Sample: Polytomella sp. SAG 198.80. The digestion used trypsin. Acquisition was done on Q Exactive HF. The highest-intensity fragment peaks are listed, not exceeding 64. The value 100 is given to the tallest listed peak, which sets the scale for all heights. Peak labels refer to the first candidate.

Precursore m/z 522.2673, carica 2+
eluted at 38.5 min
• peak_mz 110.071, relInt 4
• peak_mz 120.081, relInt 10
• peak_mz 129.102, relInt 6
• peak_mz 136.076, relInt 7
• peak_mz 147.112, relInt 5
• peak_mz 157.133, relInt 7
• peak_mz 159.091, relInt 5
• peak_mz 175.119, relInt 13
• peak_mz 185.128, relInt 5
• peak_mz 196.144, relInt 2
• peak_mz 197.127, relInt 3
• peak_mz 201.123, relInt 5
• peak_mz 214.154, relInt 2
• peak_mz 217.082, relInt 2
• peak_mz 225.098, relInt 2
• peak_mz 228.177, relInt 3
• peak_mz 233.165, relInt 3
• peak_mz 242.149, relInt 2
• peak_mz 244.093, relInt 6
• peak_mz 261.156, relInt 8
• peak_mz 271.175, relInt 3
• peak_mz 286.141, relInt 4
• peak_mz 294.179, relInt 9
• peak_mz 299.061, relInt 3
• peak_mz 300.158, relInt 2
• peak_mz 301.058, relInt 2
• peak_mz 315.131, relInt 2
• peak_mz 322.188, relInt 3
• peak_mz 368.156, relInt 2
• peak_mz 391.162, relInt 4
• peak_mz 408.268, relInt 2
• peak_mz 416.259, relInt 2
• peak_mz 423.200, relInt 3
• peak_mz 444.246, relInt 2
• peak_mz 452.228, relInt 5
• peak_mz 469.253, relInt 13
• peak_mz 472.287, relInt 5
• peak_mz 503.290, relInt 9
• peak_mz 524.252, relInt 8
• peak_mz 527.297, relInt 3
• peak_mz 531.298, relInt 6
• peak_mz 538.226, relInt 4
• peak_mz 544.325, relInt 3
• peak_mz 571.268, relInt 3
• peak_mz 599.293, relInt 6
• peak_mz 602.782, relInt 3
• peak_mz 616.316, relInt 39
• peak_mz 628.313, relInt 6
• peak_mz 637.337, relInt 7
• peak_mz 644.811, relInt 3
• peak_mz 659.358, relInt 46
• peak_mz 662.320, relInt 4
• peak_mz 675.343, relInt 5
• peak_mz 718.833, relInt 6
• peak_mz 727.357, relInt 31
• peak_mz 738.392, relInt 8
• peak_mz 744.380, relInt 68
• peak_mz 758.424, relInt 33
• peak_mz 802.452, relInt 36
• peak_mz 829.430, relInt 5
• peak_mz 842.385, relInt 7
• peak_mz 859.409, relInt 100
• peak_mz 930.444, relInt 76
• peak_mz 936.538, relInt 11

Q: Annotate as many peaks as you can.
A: 175.12 y1 +R; 322.19 y2 +F; 469.25 y3 +F; 616.32 y4 +F; 744.38 y5 +Q; 859.41 y6 +D; 930.44 y7 +A; 185.13 b2 +LA; 300.16 b3 +D; 452.23 y3-NH3; 599.29 y4-NH3; 727.36 y5-NH3; 842.39 y6-NH3; 157.13 a2; 244.09 int. DQ; 315.13 int. ADQ; 391.16 int. DQF; 423.20 int. QFF; 538.23 int. DQFF; 120.08 imm(F)

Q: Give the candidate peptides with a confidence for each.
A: LADQFFFR
Posterior probability: 99%

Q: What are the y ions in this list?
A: y1, y2, y3, y4, y5, y6 and y7.

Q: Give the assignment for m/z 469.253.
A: mz=469.253; ion=y3; description=the last 3 residues (FFR), charge 1+